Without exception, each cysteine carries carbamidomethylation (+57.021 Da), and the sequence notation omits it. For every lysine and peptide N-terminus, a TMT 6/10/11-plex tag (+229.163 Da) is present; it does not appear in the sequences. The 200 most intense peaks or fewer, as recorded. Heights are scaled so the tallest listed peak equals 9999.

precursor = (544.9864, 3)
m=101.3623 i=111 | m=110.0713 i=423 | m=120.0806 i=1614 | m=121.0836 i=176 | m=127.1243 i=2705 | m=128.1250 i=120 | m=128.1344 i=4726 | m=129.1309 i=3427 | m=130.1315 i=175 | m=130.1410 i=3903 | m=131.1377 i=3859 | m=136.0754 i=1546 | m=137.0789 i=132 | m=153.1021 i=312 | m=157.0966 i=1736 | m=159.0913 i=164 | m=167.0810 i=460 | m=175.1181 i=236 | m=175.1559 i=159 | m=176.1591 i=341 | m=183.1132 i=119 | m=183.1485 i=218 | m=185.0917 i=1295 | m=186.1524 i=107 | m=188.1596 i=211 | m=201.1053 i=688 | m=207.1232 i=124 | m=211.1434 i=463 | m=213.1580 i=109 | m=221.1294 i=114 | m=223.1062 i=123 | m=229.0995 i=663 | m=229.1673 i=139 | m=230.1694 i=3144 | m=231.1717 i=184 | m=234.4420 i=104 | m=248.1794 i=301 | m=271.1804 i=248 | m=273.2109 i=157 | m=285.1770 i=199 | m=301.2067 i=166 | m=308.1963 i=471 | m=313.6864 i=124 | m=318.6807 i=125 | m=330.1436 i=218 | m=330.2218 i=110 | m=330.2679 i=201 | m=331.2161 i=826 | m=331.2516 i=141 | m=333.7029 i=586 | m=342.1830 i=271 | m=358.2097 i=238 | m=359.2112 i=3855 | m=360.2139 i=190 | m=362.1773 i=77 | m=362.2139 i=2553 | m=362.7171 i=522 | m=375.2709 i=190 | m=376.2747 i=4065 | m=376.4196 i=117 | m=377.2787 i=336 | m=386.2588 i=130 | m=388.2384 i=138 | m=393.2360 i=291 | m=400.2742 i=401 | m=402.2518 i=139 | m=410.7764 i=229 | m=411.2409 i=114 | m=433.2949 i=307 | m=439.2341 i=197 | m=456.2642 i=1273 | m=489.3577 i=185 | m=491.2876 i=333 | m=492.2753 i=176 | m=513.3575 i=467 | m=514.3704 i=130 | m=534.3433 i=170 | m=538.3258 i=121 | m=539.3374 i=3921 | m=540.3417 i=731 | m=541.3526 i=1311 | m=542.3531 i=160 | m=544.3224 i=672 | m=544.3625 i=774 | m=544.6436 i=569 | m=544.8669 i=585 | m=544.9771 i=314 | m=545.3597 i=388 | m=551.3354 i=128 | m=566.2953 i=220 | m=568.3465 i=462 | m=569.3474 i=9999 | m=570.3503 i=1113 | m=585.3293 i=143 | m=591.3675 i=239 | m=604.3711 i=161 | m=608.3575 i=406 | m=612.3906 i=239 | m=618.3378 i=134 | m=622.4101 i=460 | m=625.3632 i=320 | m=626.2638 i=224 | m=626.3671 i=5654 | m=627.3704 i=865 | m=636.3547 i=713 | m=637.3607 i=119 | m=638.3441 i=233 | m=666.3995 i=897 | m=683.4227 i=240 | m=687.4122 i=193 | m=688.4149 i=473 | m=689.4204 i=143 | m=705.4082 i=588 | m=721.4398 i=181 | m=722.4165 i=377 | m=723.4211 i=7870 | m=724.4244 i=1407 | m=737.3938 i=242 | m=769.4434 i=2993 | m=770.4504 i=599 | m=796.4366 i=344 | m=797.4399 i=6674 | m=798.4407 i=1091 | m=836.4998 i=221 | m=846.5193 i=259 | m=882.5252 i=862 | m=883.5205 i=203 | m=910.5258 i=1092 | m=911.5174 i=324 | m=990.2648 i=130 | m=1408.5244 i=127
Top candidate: EPLPMLPSYK
Reliability: 99%
Modifications: only the fixed ones | Formula: C71[13C]8H127N13[15N]2O19S | Matched intensity: 81% | Cleavages seen: 9 of 9 | From protein: DNA topoisomerase 2-alpha (TOP2A, O42130) | Species: Gallus gallus | Neutral mass: 1631.937 Da
Peak identities: 569.3474: b3 | 723.4211: y4 | 797.4399: b5 | 626.3671: y3 | 128.1344: reporter ion | 376.2747: y1 | 539.3374: y2 | 130.1410: reporter ion | 131.1377: reporter ion | 359.2112: b1 | 129.1309: reporter ion | 230.1694: cleaved tag | 769.4434: a5 | 127.1243: reporter ion | 362.2139: y4^2+ | 157.0966: int(PS-CO) | 136.0754: Imm-Y | 724.4244: y4 13C | 541.3526: a3 | 185.0917: int(PS) | 456.2642: b2 | 570.3503: b3 13C | 910.5258: b6 | 798.4407: b5 13C | 666.3995: b4 | 627.3704: y3 13C | 882.5252: a6 | 331.2161: a1 | 540.3417: y2 13C | 201.1053: int(PM-CO) | 229.0995: int(PM) | 770.4504: a5 13C | 705.4082: y4-H2O | 362.7171: y4^2+ 13C | 308.1963: int(PLP) | 211.1434: int(PL) | 167.0810: int(PS-H2O) | 608.3575: y3-H2O | 377.2787: y1 13C | 342.1830: int(LPM) | 836.4998: y5 | 183.1485: int(PL-CO) | 883.5205: a6 13C | 439.2341: int(PLPM) | 360.2139: b1 13C | 231.1717: cleaved tag 13C | 130.1315: reporter ion | 542.3531: a3 13C | 137.0789: Imm-Y 13C | 551.3354: b3-H2O | 313.6864: y3^2+ | 128.1250: reporter ion

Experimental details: The sample material stems from Gallus gallus. Conditions of this sample: strain: specific-pathogen-free chicken; material: bursa of Fabricius; fraction: 8. Protease used: trypsin. Peptides were fragmented with HCD and the spectra were recorded on Q Exactive Plus.